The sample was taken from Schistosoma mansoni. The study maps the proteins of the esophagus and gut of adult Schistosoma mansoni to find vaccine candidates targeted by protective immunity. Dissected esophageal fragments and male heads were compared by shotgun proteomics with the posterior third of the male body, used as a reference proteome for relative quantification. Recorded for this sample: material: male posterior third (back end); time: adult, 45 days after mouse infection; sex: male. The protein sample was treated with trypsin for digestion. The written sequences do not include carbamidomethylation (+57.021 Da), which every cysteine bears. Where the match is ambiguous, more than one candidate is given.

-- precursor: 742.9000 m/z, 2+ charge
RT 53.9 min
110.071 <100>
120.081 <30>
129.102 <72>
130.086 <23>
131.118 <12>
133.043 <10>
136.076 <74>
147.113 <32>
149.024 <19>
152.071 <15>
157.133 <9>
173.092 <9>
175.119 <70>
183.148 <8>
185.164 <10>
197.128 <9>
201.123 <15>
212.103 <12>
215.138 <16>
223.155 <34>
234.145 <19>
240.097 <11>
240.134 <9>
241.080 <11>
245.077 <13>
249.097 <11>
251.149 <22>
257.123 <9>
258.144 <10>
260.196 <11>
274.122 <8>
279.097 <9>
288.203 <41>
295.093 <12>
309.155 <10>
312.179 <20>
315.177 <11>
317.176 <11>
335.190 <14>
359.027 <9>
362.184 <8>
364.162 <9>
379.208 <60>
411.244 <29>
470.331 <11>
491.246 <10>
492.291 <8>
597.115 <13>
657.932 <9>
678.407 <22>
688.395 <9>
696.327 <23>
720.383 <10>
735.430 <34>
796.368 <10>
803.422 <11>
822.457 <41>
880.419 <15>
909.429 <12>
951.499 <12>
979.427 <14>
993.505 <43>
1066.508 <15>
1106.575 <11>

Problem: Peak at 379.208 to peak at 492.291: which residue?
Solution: Gap: 113.083 | Match: leucine or isoleucine (L/I) | Residue mass: 113.084

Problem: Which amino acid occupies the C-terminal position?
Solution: Lysine (K).

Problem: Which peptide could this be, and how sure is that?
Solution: IQHILCTGNLTSK, probability 99%

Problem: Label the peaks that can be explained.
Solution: imm. H (110.071), y1-H2O (129.102), y1-NH3 (130.086), imm. C(cam) (133.043), y1 (147.113), y2 (234.145), y3-H2O (317.176), y3 (335.190), b3-NH3 (362.184), b3 (379.208), b4 (492.291), y7 (720.383), y8 (880.419), y9 (993.505), y10 (1106.575)

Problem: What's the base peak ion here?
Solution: For m/z 110.071, the assignment is imm. H: the immonium ion of histidine.

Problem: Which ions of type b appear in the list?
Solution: b3 and b4.